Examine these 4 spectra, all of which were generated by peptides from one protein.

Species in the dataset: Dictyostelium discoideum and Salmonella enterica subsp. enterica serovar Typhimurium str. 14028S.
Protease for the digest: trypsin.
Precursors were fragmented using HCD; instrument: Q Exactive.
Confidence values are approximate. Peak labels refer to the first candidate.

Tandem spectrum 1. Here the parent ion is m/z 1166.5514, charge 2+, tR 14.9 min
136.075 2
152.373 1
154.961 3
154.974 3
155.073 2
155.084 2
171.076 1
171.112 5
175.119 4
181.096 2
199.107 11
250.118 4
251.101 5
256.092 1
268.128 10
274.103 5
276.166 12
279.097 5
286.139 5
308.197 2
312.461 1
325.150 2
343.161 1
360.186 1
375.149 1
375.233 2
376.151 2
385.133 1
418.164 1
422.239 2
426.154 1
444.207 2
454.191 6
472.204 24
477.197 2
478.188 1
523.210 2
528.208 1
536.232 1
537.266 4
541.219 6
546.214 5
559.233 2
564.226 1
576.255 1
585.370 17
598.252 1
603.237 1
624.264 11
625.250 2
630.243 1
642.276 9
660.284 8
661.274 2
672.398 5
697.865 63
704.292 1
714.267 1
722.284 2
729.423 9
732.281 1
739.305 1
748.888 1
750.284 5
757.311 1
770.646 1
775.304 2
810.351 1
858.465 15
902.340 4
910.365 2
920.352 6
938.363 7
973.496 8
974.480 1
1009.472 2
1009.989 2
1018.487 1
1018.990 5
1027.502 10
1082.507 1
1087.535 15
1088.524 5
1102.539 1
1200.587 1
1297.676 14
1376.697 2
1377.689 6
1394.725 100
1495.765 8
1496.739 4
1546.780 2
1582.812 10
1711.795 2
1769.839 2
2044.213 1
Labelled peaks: {"175.119": "y_1 +R", "276.166": "y_2 +T", "375.233": "y_3 +V", "585.370": "y_5 +PL", "672.398": "y_6 +S", "729.423": "y_7 +G", "858.465": "y_8 +E", "973.496": "y_9 +D", "1087.535": "y_10 +N", "1297.676": "y_12 +PI", "1394.725": "y_13 +P", "697.865": "y_13++", "1495.765": "y_14 +T", "1582.812": "y_15 +S", "1027.502": "y_20++", "279.097": "b_2 +DY", "376.151": "b_3 +P", "477.197": "b_4 +T", "564.226": "b_5 +S", "938.363": "b_9", "1377.689": "y_13-NH3", "1018.990": "y_20-NH3++", "546.214": "b_5-H2O", "603.237": "b_6-H2O", "732.281": "b_7-H2O", "920.352": "b_9-H2O", "251.101": "a_2", "536.232": "a_5", "171.112": "int. PT-CO", "181.096": "int. PT-H2O", "199.107": "int. PT", "256.092": "int. SGE-H2O", "268.128": "int. PTS-H2O", "274.103": "int. SGE", "286.139": "int. PTS", "308.197": "int. PPI", "343.161": "int. IND", "375.149": "int. TSGE", "422.239": "int. PPIN", "472.204": "int. INDE", "537.266": "int. PPIND", "559.233": "int. PTSGES", "136.075": "immonium Y"}
Suggested sequence: DYPTSGESTPPINDEGSPLVTR, very strong, 99%

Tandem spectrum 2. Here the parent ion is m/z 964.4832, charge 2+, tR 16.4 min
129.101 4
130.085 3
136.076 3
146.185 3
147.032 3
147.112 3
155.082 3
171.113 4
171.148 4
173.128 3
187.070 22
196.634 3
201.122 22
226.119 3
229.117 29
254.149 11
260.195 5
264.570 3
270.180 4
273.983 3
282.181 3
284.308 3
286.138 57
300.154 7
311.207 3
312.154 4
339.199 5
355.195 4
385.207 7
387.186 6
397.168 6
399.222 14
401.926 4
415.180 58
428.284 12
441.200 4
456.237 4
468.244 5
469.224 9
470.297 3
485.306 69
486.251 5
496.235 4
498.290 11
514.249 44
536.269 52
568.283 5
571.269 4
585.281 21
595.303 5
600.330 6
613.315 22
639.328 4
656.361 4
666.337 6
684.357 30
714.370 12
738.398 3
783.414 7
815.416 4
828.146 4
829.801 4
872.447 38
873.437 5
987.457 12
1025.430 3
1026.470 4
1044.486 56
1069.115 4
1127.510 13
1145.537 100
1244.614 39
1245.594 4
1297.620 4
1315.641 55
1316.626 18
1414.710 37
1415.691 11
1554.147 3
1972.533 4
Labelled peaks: {"147.112": "y_1 +K", "260.195": "y_2 +L", "428.284": "y_4 +PA", "485.306": "y_5 +G", "600.330": "y_6 +D", "714.370": "y_7 +N", "815.416": "y_8 +T", "872.447": "y_9 +G", "987.457": "y_10 +D", "1044.486": "y_11 +G", "1145.537": "y_12 +T", "1244.614": "y_13 +V", "1315.641": "y_14 +A", "1414.710": "y_15 +V", "229.117": "b_2 +DL", "286.138": "b_3 +G", "415.180": "b_4 +E", "514.249": "b_5 +V", "613.315": "b_6 +V", "684.357": "b_7 +A", "783.414": "b_8 +V", "129.101": "y_1-H2O", "130.085": "y_1-NH3", "1026.470": "y_11-H2O", "1297.620": "y_14-H2O", "397.168": "b_4-H2O", "496.235": "b_5-H2O", "595.303": "b_6-H2O", "666.337": "b_7-H2O", "201.122": "a_2", "387.186": "a_4", "486.251": "a_5", "656.361": "a_7", "155.082": "int. GP", "171.113": "int. LG", "187.070": "int. GE", "226.119": "int. GPA", "270.180": "int. VVA", "282.181": "int. PAL", "300.154": "int. LGE", "339.199": "int. GPAL", "385.207": "int. GEVV", "399.222": "int. LGEV"}
Suggested sequence: DLGEVVAVTGDGTNDGPALK, very strong, 99%

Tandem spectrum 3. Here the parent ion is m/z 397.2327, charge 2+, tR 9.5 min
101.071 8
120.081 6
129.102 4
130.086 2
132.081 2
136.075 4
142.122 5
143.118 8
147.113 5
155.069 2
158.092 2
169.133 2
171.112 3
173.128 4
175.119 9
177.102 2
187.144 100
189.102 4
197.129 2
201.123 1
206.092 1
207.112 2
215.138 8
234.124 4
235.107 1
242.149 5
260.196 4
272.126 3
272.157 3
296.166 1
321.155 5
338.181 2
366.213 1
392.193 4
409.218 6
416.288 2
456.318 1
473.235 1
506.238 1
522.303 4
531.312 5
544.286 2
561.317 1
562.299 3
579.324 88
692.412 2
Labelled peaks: {"175.119": "y_1 +R", "338.181": "y_2 +Y", "409.218": "y_3 +A", "522.303": "y_4 +L", "579.324": "y_5 +G", "692.412": "y_6 +I", "215.138": "b_2 +TI", "272.157": "b_3 +G", "158.092": "y_1-NH3", "321.155": "y_2-NH3", "392.193": "y_3-NH3", "562.299": "y_5-NH3", "197.129": "b_2-H2O", "187.144": "a_2", "143.118": "int. IG-CO", "171.112": "int. IG", "207.112": "int. AY-CO", "235.107": "int. AY", "242.149": "int. GLA", "136.075": "immonium Y"}
Suggested sequence: TIGLAYR, very strong, 99%

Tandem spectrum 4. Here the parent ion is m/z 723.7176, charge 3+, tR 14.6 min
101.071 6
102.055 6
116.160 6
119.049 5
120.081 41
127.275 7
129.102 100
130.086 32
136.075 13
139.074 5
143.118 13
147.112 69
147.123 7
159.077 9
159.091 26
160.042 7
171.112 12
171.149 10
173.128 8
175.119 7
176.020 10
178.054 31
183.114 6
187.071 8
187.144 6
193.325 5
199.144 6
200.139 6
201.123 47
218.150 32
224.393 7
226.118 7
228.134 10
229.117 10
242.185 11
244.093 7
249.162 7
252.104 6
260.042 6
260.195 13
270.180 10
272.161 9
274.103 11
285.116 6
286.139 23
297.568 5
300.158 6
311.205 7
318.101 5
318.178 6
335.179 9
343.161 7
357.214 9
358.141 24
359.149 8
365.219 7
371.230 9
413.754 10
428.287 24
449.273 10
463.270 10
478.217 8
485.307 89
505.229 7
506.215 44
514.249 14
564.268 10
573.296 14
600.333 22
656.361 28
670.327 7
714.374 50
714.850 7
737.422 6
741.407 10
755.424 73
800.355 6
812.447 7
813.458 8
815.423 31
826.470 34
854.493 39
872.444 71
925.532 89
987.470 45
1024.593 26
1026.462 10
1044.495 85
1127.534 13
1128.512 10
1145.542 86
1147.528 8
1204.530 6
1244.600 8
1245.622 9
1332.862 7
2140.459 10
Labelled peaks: {"147.112": "y_1 +K", "260.195": "y_2 +L", "428.287": "y_4 +PA", "485.307": "y_5 +G", "600.333": "y_6 +D", "714.374": "y_7 +N", "815.423": "y_8 +T", "872.444": "y_9 +G", "987.470": "y_10 +D", "1044.495": "y_11 +G", "1145.542": "y_12 +T", "1244.600": "y_13 +V", "242.185": "b_2 +LK", "357.214": "b_3 +D", "656.361": "b_6 +LGE", "755.424": "b_7 +V", "854.493": "b_8 +V", "925.532": "b_9 +A", "463.270": "b_9++", "1024.593": "b_10 +V", "129.102": "y_1-H2O", "130.086": "y_1-NH3", "1127.534": "y_12-H2O", "1128.512": "y_12-NH3", "564.268": "y_12-H2O++", "737.422": "b_7-H2O", "143.118": "int. LG-CO", "159.077": "int. TG", "171.112": "int. LG", "171.149": "int. VV-CO", "173.128": "int. VT-CO", "187.071": "int. GE", "199.144": "int. VV", "201.123": "int. VT", "226.118": "int. GPA", "229.117": "int. DL", "270.180": "int. VVA", "272.161": "int. AVT", "274.103": "int. TGD", "286.139": "int. DLG", "371.230": "int. VAVT", "102.055": "immonium E"}
Suggested sequence: LKDLGEVVAVTGDGTNDGPALK, very strong, 99%

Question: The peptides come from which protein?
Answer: Calcium-transporting ATPase PAT1 (patA, P54678, Dictyostelium discoideum).

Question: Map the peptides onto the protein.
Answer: TIGLAYR (547-553), LKDLGEVVAVTGDGTNDGPALK (666-687), DLGEVVAVTGDGTNDGPALK (668-687), DYPTSGESTPPINDEGSPLVTR (1010-1031).

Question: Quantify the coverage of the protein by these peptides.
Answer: Of 1115 residues, they cover 51 (5%).